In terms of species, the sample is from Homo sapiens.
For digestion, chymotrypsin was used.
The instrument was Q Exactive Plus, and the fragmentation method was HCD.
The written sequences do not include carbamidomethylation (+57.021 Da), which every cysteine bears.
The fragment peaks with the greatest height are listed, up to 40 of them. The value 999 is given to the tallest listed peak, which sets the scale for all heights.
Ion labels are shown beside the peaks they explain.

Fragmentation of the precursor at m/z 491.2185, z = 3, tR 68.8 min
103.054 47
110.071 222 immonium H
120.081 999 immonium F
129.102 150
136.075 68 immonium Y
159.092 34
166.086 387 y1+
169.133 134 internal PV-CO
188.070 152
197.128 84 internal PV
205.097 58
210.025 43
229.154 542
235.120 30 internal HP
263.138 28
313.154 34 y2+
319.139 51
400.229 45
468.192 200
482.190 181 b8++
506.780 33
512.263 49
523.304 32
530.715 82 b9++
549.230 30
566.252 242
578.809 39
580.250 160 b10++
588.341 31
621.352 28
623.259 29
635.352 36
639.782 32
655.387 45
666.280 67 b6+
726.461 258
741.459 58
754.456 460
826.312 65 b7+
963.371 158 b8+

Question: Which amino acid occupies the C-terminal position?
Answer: That is phenylalanine (F).

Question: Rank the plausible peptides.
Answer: SSRYGDCHPVFF (prob. 0.99)

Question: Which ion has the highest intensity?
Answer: Ion immonium F is the peak at m/z 120.081: the immonium ion of phenylalanine.

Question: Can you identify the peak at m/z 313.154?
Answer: The ion at m/z 313.154 is y2+, corresponding to the last 2 residues (FF), charge 1+.

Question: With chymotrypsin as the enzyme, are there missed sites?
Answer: The enzyme failed to cut after Y4 and F11, giving a count of 2.